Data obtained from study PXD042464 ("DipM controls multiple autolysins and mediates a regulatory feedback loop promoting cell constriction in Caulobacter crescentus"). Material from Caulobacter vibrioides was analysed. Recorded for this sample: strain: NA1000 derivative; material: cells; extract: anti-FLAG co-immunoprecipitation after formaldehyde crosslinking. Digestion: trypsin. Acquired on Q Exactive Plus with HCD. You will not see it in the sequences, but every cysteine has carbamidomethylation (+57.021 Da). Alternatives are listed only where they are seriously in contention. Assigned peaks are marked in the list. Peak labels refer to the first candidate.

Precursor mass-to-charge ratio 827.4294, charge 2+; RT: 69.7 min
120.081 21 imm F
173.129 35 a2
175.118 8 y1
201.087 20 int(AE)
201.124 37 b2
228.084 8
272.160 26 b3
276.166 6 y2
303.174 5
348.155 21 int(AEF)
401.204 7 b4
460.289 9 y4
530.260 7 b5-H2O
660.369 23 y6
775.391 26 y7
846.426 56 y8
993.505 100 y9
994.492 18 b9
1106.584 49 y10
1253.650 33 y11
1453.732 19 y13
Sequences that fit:
1. SLAEFLFADEAAITR - 99%
Chemical formula: C75H116N18O24
Error: +2.0 ppm
Share of listed intensity explained: 98%
Bonds covered: 11 of 14
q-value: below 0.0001
Neutral mass: 1652.844 Da
Order not fixed by the main ion series: S1-L2, E10-A11, A12-I13